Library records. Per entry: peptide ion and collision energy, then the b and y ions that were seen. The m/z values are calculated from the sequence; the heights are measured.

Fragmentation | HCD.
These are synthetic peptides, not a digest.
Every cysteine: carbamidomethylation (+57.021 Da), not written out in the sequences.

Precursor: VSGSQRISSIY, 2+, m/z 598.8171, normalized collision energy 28
182.081, 86% y1
187.108, 31% b2
244.129, 2% b3
295.165, 29% y2
331.161, 2% b4
364.706, 3% b7++
382.197, 2% y3
408.222, 7% b8++
451.738, 20% b9++
469.229, 2% y4
508.280, 9% b10++
549.283, 5% y10++
615.321, 10% b6
728.405, 17% b7
738.414, 7% y6
815.437, 24% b8
866.473, 10% y7
902.469, 100% b9
953.505, 7% y8
1010.527, 69% y9
1015.553, 72% b10
1097.559, 49% y10

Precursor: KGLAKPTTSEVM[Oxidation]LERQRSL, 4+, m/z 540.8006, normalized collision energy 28
498.340, 7% b5
554.954, 27% y14+++
574.316, 7% y9++
659.026, 7% y17+++
678.033, 100% y18+++
682.354, 20% y11++
732.877, 20% y12++
783.401, 7% y13++
831.928, 27% y14++

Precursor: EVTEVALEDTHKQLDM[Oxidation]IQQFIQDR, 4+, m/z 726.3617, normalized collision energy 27
175.119, 19% y1
229.118, 41% b2
266.148, 6% y4++
290.146, 13% y2
330.166, 30% b3
339.682, 5% y5++
403.711, 4% y6++
418.204, 52% y3
459.209, 9% b4
467.741, 4% y7++
524.283, 1% y8++
531.289, 71% y4
558.277, 5% b5
597.800, 2% y9++
629.314, 5% b6
639.660, 4% y15+++
678.002, 3% y16+++
678.357, 84% y5
711.856, 2% y11++
721.016, 6% y17+++
740.868, 6% b13++
742.398, 5% b7
758.711, 19% y18+++
775.885, 1% y12++
782.390, 50% y19+++
791.386, 3% b20+++
797.410, 1% b14++
806.416, 100% y6
815.413, 38% y20+++
839.933, 7% y13++
858.427, 15% y21+++
871.441, 13% b8
871.767, 6% b22+++
892.110, 59% y22+++
908.462, 8% y14++
928.441, 2% b16++
934.474, 37% y7
958.986, 5% y15++
984.983, 5% b17++
1016.499, 8% y16++
1047.558, 7% y8
1049.012, 4% b18++
1081.021, 9% y17++
1113.041, 3% b19++
1137.563, 7% y18++
1173.081, 9% y19++
1194.594, 5% y9
1222.616, 4% y20++
1309.620, 3% y10
1550.763, 1% y12

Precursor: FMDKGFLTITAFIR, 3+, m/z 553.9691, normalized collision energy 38
175.119, 24% y1
253.658, 1% y4++
279.116, 3% b2
288.203, 8% y2
394.143, 4% b3
435.271, 28% y3
470.733, 1% b8++
506.309, 39% y4
522.238, 2% b4
579.260, 4% b5
607.356, 100% y5
720.440, 26% y6
726.328, 10% b6
821.488, 19% y7
839.412, 9% b7
934.572, 4% y8
940.460, 8% b8
1138.662, 4% y10